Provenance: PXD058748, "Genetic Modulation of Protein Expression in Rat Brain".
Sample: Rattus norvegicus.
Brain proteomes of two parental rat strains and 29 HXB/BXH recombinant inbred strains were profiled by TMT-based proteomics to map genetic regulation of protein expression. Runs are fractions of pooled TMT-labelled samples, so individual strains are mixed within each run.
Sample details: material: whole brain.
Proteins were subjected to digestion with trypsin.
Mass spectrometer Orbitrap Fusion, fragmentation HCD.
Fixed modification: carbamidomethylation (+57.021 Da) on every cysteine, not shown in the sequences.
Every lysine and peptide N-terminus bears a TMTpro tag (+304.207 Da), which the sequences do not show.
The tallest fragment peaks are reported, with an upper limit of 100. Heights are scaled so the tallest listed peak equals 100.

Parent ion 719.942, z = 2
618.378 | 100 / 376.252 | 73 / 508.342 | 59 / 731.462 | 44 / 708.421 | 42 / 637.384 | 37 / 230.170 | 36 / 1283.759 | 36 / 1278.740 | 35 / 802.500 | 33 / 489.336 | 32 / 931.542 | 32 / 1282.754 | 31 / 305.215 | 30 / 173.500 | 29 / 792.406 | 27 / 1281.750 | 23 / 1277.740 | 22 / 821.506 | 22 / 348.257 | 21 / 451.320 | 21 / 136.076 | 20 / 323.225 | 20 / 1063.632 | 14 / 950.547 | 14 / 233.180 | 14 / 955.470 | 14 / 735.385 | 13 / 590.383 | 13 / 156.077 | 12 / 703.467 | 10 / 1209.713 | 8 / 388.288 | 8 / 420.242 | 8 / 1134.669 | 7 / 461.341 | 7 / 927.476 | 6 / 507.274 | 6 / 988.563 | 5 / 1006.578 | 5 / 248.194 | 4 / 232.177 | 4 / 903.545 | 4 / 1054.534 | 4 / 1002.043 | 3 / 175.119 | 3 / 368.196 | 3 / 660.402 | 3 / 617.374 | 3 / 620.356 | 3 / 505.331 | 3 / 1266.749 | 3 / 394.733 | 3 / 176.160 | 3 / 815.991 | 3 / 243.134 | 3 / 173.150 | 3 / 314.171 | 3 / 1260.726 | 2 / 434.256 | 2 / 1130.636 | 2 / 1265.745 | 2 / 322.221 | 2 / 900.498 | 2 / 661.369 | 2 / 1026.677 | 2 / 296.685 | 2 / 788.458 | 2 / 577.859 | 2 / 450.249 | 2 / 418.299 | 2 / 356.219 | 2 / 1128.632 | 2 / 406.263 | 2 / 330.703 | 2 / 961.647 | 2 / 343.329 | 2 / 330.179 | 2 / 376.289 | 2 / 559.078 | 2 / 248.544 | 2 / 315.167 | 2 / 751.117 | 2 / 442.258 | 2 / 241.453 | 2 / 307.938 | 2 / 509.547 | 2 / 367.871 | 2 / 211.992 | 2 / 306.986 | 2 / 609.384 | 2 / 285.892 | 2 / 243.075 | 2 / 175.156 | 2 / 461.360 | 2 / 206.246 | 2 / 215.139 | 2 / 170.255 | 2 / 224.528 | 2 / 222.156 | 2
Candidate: ALEIAEGK - 0.99
PTMs: only the fixed ones
Calculated mass: 1437.8688 Da
Intensity explained: 55%
Backbone bonds with an ion: 7 of 7
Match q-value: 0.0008
Species: Rattus norvegicus
Precursor neutral mass: 1437.869 Da
Stretches of unproven order: none
Assigned peaks: 618.378 b3, 376.252 b1, 508.342 y2, 731.462 b4, 708.421 y4, 637.384 y3, 802.500 b5, 489.336 b2, 931.542 b6, 305.215 tag ion, 821.506 y5, 348.257 a1, 451.320 y1, 1063.632 y7, 950.547 y6, 590.383 a3, 703.467 a4, 461.341 a2, 988.563 b7, 903.545 a6, 620.356 y3-NH3, 243.134 LE internal, 314.171 EIA internal, 356.219 LEI internal, 215.139 LE-CO internal